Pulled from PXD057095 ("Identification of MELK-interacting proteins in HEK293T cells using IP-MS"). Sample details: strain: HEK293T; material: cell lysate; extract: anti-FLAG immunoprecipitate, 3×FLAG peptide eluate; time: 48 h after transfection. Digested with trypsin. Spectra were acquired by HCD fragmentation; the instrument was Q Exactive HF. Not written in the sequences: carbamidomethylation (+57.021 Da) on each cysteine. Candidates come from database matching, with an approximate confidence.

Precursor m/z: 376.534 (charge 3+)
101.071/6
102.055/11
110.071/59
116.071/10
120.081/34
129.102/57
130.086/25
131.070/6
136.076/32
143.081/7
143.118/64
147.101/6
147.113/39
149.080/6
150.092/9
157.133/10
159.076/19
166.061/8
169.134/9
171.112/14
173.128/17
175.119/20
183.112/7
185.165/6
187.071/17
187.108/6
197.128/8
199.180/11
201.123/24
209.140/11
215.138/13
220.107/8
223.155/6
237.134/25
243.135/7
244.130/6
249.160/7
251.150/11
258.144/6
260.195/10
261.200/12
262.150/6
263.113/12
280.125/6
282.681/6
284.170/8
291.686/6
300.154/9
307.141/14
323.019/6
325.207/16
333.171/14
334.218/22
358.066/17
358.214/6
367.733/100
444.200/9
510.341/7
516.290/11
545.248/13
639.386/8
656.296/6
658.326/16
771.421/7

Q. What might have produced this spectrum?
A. AVDALLTHCK
How sure: confident, 99%

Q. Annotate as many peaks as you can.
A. 143.118: a2, 110.071: H immonium, 129.102: y1-H2O, 147.113: y1, 130.086: y1-NH3, 658.326: y5, 307.141: y2, 171.112: b2, 545.248: y4, 444.200: y3, 300.154: internal DAL, 771.421: y6, 258.144: a3

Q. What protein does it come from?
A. Ribosomal L1 domain-containing protein 1 (RSL1D1, O76021), residues 39 to 48.

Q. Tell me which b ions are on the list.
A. b2.